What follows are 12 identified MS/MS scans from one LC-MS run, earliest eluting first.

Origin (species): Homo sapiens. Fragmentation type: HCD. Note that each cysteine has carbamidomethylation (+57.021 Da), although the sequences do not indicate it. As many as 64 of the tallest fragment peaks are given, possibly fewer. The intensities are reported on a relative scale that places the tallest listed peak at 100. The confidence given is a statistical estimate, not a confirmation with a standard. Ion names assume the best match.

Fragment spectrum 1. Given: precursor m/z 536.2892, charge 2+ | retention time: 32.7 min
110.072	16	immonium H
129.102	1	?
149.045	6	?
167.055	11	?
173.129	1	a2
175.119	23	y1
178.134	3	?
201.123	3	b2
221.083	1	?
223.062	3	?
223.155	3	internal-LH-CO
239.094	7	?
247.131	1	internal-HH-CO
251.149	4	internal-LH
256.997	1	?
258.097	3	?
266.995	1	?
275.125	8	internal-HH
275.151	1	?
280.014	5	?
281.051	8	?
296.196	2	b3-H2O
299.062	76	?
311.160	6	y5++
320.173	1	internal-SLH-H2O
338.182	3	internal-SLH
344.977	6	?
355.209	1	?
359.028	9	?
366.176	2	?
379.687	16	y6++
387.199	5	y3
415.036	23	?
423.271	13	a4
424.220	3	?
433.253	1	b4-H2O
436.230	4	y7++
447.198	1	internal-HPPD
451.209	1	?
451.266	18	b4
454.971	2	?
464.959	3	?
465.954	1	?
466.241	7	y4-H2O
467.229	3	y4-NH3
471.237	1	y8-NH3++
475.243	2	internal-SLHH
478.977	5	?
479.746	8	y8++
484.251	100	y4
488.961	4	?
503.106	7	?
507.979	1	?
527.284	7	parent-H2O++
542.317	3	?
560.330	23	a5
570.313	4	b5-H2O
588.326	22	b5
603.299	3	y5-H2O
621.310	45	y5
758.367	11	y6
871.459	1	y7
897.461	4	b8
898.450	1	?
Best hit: LSLHHPPDR, 99%
Mods: none
Elemental formula: C47H74N16O13
Precursor mass error: +1.6 ppm
Matched intensity: 65%
Bonds covered: 7 of 8
Stretches of unproven order: P7-D8

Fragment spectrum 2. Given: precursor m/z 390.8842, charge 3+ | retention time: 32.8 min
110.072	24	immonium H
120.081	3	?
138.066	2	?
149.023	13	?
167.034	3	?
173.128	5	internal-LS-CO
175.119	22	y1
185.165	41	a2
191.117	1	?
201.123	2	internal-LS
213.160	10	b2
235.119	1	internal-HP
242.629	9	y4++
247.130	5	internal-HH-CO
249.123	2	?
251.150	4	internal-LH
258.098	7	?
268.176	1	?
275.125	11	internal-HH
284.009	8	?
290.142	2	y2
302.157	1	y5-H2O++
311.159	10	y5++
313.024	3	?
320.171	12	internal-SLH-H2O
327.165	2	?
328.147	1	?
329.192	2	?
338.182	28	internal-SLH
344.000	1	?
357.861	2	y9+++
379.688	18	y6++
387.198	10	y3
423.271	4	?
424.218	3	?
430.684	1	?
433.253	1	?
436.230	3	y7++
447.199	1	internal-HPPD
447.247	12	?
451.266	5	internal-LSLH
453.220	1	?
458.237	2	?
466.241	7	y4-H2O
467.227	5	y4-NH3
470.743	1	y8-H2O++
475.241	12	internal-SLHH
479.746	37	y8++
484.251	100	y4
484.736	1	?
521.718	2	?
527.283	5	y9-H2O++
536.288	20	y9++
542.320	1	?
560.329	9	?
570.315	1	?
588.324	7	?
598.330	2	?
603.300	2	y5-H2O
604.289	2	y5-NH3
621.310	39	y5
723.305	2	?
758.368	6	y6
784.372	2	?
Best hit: VLSLHHPPDR, 99%
Mods: none
Elemental formula: C52H83N17O14
Precursor mass error: +0.2 ppm
Matched intensity: 82%
Bonds covered: 9 of 9
Stretches of unproven order: none

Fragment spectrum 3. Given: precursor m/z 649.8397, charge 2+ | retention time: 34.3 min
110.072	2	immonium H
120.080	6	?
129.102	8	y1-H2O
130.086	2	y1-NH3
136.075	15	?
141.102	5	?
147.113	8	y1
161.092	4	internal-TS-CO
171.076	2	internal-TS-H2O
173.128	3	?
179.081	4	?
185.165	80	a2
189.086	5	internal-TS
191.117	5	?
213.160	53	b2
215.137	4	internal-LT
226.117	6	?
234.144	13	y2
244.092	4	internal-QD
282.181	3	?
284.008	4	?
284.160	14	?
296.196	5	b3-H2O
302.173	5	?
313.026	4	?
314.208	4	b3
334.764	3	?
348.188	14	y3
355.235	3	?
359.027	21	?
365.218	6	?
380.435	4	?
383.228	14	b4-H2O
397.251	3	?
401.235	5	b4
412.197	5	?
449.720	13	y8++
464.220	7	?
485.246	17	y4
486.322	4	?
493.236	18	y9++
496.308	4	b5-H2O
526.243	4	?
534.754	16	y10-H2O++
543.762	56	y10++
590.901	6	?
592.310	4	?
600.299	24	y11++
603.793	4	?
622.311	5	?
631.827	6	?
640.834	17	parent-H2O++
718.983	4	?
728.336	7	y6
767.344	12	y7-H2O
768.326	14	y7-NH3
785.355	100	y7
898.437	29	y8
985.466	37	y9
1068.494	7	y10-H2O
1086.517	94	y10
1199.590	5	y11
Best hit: VLTSLGQDHNSK, 99%
Mods: none
Elemental formula: C54H91N17O20
Precursor mass error: +1.7 ppm
Matched intensity: 81%
Bonds covered: 10 of 11
Stretches of unproven order: Q7-D8

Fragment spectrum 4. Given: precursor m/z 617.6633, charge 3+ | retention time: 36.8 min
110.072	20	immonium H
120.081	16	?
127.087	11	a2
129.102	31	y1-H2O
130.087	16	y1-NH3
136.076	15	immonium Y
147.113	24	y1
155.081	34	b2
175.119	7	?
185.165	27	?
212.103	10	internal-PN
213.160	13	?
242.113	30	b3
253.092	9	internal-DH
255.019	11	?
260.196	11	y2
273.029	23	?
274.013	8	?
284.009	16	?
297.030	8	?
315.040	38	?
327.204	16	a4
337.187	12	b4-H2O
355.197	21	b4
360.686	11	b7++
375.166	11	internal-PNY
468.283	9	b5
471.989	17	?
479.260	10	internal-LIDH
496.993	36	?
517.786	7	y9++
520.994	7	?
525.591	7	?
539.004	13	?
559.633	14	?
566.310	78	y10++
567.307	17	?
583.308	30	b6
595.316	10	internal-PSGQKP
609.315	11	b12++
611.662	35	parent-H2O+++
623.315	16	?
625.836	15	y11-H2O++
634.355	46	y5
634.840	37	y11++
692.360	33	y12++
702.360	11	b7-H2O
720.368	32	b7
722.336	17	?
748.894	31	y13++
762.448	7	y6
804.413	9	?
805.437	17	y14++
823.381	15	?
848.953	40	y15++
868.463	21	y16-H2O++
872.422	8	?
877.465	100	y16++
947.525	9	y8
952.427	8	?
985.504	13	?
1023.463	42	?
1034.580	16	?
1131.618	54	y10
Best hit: PGSLIDHPSGQKPNYIK, 99%
Mods: none
Elemental formula: C83H131N23O25
Precursor mass error: -0.3 ppm
Matched intensity: 69%
Bonds covered: 13 of 16
Stretches of unproven order: G10-Q11, P13-Y15

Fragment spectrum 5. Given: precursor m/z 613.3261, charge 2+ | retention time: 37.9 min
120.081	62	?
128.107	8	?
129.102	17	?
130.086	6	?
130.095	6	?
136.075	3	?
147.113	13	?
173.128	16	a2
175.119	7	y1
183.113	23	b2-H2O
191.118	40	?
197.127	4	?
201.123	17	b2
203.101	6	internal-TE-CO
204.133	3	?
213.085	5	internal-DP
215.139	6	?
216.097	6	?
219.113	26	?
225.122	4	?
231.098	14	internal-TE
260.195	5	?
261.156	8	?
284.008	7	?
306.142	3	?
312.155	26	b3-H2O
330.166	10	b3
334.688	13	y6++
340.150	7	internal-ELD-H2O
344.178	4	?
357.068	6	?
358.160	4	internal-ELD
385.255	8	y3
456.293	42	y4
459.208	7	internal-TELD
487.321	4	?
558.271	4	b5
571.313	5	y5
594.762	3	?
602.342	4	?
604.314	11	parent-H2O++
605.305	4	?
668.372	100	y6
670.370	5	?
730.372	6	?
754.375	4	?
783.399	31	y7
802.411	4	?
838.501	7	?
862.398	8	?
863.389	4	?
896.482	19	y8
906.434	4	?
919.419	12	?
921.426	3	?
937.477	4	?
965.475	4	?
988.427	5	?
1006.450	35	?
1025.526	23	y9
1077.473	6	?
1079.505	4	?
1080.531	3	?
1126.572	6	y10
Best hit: VTELDPDAPIR, 99%
Mods: none
Elemental formula: C53H88N14O19
Precursor mass error: +2.1 ppm
Matched intensity: 52%
Bonds covered: 9 of 10
Stretches of unproven order: P9-I10

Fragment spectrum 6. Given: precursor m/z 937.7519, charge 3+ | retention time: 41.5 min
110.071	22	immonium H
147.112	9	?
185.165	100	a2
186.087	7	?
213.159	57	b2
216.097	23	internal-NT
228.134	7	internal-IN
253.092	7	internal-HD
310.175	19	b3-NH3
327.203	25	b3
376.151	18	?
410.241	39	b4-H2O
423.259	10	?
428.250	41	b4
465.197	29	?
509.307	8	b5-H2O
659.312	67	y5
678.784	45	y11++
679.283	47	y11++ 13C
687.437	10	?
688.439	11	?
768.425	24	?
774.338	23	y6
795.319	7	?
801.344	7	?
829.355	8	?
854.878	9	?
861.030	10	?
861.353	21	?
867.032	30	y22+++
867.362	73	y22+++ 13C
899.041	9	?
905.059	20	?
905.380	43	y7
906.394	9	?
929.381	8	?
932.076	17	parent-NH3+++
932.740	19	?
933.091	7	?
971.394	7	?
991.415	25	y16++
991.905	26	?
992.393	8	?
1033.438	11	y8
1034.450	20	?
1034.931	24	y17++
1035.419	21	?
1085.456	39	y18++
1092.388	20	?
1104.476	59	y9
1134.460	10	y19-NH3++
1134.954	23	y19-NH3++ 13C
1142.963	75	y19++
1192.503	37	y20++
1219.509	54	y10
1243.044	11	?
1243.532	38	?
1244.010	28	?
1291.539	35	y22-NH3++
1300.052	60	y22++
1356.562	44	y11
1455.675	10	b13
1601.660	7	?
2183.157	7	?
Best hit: VINTVDTSHEDMIHDAQMDYYGTR, 99%
Mods: none
Elemental formula: C118H179N33O43S2
Precursor mass error: +2.2 ppm
Matched intensity: 73%
Bonds covered: 14 of 23
Stretches of unproven order: V1-I2, H9-I13, Y20-R24

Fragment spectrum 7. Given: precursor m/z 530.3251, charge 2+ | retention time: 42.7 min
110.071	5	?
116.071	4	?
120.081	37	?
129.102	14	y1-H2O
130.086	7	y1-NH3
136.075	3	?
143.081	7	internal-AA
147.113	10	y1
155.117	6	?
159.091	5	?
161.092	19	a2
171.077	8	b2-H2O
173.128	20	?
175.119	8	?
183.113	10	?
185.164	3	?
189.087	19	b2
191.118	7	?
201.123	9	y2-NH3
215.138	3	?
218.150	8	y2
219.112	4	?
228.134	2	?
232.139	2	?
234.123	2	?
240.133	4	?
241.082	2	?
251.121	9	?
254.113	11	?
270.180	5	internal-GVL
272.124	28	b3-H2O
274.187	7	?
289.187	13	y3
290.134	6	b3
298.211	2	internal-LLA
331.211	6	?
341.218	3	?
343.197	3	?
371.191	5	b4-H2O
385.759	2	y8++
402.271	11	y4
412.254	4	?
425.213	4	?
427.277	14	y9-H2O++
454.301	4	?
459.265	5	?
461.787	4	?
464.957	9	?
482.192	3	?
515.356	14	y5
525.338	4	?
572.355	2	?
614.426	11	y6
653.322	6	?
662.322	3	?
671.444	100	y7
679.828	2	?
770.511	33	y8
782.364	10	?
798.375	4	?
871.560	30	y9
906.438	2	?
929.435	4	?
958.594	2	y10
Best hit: TSTVGVLLAAK, 99%
Mods: none
Elemental formula: C47H86N12O15
Precursor mass error: +2.0 ppm
Matched intensity: 62%
Bonds covered: 10 of 10
Stretches of unproven order: none

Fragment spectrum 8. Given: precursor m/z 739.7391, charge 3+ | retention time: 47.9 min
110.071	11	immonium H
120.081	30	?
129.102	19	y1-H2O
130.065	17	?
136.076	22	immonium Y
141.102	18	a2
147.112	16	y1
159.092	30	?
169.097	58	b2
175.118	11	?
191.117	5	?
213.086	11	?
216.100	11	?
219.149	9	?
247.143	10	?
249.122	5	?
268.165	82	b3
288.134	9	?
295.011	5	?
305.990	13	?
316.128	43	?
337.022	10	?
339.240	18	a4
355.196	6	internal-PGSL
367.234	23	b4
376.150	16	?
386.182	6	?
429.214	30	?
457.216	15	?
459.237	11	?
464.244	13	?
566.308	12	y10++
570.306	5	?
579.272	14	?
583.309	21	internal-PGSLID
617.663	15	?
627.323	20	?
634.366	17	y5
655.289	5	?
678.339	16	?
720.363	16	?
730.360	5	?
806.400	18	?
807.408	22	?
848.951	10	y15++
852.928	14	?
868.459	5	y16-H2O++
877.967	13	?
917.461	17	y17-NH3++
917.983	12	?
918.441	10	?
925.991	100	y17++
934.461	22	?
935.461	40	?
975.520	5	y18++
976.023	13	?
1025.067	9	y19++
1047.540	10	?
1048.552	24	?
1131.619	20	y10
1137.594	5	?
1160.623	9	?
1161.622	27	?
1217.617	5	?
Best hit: PAVVPGSLIDHPSGQKPNYIK, 90%
Mods: none
Elemental formula: C101H161N27O29
Precursor mass error: +0.1 ppm
Matched intensity: 43%
Bonds covered: 7 of 20
Stretches of unproven order: P1-A2, P5-G6, S7-H11, P12-K16, P17-I20

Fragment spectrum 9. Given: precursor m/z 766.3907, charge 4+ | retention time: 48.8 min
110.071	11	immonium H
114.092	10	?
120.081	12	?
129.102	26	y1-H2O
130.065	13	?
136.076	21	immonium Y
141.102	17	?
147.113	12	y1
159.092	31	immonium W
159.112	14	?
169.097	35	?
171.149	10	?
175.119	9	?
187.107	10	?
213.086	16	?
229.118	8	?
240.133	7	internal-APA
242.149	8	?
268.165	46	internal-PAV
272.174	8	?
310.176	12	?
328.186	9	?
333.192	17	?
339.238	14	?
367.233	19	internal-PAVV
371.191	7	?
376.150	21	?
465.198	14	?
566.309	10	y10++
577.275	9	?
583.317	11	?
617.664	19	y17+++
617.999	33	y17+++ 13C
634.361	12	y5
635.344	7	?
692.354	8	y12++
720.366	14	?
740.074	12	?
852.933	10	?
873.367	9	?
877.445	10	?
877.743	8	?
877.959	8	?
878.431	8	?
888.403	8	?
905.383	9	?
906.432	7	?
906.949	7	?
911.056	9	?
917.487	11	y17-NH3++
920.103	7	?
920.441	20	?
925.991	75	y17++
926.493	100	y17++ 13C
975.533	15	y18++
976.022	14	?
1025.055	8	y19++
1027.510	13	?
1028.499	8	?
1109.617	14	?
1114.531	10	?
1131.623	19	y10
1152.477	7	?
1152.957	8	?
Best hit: GCNAVSWAPAVVPGSLIDHPSGQKPNYIK, 90%
Mods: only the fixed ones
Elemental formula: C137H212N38O40S
Precursor mass error: -3.5 ppm
Matched intensity: 49%
Bonds covered: 7 of 28
Stretches of unproven order: G1-A10, P13-I17, D18-H19, P20-K24, P25-I28

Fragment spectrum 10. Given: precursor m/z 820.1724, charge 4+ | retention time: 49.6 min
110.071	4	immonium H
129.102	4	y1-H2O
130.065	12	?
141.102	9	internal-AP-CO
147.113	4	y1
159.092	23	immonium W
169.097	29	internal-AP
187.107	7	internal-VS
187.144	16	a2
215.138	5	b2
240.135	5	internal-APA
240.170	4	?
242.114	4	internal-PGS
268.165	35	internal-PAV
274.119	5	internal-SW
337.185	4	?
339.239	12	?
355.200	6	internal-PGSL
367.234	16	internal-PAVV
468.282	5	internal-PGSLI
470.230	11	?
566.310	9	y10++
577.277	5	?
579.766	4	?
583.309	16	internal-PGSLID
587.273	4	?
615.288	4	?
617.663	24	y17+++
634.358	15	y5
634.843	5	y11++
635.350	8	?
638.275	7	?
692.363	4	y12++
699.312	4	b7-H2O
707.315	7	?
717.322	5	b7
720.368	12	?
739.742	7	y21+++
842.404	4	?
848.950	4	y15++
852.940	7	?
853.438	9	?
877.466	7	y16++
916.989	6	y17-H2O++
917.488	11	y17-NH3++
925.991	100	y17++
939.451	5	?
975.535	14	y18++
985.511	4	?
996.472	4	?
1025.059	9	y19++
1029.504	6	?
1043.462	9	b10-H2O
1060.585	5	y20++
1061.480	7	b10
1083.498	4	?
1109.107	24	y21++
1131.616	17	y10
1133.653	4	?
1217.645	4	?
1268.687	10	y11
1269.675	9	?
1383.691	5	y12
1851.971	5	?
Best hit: TIGCN[Deamidated]AVSWAPAVVPGSLIDHPSGQKPNYIK, 90%
Mods: deamidation on N5
Elemental formula: C147H229N39O44S
Precursor mass error: +0.1 ppm
Matched intensity: 76%
Bonds covered: 14 of 30
Stretches of unproven order: T1-I2, G3-V7, S8-A10, S17-I19, P22-K26, P27-I30

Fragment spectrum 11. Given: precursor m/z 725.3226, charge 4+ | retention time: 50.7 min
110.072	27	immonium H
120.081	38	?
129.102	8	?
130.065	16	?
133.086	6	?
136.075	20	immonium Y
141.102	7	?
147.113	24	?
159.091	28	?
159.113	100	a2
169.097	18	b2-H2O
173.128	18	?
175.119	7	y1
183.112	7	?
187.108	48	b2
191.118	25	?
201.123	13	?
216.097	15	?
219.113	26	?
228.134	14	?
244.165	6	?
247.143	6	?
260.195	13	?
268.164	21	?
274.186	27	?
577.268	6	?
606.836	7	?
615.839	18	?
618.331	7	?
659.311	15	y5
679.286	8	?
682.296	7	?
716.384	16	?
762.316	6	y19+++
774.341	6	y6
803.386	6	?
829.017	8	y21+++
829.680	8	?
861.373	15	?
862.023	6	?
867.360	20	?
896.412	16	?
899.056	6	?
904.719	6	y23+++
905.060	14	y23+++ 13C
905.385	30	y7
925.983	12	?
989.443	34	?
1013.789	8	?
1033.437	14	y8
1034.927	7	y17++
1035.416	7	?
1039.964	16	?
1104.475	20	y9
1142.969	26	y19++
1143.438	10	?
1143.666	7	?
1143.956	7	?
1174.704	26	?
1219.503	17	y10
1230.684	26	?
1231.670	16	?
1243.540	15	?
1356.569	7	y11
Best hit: SVINTVDTSHEDMIHDAQMDYYGTR, 99%
Mods: none
Elemental formula: C121H184N34O45S2
Precursor mass error: +0.6 ppm
Matched intensity: 38%
Bonds covered: 12 of 24
Stretches of unproven order: S1-V2, I3-N4, T5-V6, D7-T8, S9-I14, Y21-T24

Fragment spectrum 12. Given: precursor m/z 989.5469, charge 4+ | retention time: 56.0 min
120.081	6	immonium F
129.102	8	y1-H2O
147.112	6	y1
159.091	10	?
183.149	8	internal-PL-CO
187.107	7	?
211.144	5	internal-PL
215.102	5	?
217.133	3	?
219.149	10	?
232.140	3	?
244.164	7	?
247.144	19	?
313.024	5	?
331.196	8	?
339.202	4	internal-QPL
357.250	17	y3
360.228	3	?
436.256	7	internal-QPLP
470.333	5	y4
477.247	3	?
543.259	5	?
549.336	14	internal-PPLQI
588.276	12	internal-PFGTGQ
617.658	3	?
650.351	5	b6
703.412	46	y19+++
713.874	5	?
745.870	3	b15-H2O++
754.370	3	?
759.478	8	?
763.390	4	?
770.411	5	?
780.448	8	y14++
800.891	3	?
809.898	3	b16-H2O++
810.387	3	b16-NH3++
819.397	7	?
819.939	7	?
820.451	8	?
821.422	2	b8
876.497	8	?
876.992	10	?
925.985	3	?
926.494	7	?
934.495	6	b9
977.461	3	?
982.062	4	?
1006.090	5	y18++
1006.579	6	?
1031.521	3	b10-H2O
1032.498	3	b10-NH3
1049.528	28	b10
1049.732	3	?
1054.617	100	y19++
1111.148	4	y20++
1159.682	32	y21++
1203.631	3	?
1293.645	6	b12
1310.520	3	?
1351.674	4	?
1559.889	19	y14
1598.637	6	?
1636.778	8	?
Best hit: KLSSSFGNLDPFGTGQPLPPLQIPQQTAQHSIVLPLK isolated at M+1, 90%
Mods: none
Elemental formula: C181H289N47O52
Matched intensity: 64%
Bonds covered: 13 of 36
Stretches of unproven order: K1-F6, G7-N8, P11-F12, G13-Q16, P20-I23, P24-V33, P35-L36